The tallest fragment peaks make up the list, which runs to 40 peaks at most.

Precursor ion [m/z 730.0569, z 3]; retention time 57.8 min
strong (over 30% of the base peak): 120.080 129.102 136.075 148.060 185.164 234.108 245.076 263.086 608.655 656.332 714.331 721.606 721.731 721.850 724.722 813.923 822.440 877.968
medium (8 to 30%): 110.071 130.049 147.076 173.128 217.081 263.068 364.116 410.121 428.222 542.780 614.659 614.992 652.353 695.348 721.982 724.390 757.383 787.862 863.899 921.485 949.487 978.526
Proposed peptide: NVVRDRDLEVDTTLKSLSQ
Chance of being right: 90%
Chemical formula: C91H158N28O34
Share of listed intensity explained: 23%
Bond coverage: 8 of 18
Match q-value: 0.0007
Source protein: Collagen alpha-1(I) chain (COL1A1, P02452)
Species: Homo sapiens
Residues whose order the peaks leave open: N1-D7, L8-D11
Labelled peaks: 813.923 b14++, 877.968 b15++, 234.108 y2+, 656.332 b11++, 147.076 y1+, 428.222 b7++, 921.485 b16++, 130.049 y1-NH3+, 757.383 b13++, 217.081 y2-NH3+

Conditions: Species sampled: Homo sapiens. HLA ligandomics of clear cell renal cell carcinoma tumors, paired non-tumor kidney tissue and benign tissues was used to find tumor-exclusive HLA-presented peptides. These were intersected with ccRCC-enriched pathway genes from transcriptomics to propose immunotherapy targets. Conditions of this sample: material: tumor tissue; clinical group: clear cell renal cell carcinoma; extract: HLA class II peptides (Tü39 and L243 immunoprecipitation). Enzyme field: none; sample not digested. Which instrument and fragmentation? LTQ Orbitrap and HCD.